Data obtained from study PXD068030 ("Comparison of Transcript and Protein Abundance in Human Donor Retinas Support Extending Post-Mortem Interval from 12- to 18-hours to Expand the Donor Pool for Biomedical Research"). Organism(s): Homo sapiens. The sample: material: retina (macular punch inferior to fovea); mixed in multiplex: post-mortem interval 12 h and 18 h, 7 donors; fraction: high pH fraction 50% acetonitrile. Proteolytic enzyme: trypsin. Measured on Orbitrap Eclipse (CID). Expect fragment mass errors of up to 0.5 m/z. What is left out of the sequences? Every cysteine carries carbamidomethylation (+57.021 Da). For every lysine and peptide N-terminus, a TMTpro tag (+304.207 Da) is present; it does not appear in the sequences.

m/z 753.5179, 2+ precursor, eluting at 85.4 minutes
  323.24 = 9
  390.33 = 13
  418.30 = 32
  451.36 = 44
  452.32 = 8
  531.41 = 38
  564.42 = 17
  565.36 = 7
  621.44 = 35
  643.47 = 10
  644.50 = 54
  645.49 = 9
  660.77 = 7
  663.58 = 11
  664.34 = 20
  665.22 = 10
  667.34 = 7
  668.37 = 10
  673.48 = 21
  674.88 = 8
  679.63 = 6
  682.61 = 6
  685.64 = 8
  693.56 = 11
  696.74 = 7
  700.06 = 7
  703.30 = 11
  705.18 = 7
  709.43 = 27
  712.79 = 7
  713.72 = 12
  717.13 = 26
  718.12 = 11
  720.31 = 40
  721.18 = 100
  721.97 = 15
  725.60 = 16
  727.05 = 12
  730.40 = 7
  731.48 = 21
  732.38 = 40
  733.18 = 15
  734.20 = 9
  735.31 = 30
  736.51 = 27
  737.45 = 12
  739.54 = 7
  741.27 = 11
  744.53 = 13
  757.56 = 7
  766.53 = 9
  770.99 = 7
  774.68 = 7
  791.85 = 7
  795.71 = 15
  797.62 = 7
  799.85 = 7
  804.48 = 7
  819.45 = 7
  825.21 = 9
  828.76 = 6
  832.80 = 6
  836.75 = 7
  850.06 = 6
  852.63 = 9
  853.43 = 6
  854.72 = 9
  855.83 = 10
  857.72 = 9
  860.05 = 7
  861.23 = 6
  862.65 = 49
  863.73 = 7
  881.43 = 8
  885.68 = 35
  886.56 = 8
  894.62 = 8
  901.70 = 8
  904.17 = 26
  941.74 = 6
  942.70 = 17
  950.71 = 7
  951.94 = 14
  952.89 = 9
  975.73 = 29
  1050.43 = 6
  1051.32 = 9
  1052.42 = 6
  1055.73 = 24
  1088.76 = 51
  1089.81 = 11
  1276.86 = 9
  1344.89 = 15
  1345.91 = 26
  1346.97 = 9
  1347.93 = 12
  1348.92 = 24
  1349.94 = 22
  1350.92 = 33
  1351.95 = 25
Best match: ILILQGLK 99%
PTMs: only the fixed ones
Elemental formula: C59[13C]14H130N12[15N]4O16
Error: +0.7 ppm
Backbone bonds with an ion: 7 of 7
From protein: WD repeat-containing protein 3 (WDR3, Q9UNX4)
Protein positions: 58-65
Organism: Homo sapiens
Measured neutral mass: 1505.021 Da
Stretches of unproven order: none
Peak annotations:
| m/z | ion |
|---|---|
| 451.36 | y1 |
| 564.42 | y2 |
| 621.44 | y3 |
| 862.65 | y5 |
| 975.73 | y6 |
| 1088.76 | y7 |
| 418.30 | b1 |
| 531.41 | b2 |
| 644.50 | b3 |
| 757.56 | b4 |
| 885.68 | b5 |
| 942.70 | b6 |
| 1055.73 | b7 |
| 739.54 | b4-H2O |
| 390.33 | a1 |
| 744.53 | parent-H2O²⁺ |
| 452.32 | y1+i |
| 565.36 | y2+i |
| 645.49 | b3+i |
| 863.73 | y5+i |
| 886.56 | b5+i |
| 1089.81 | y7+i |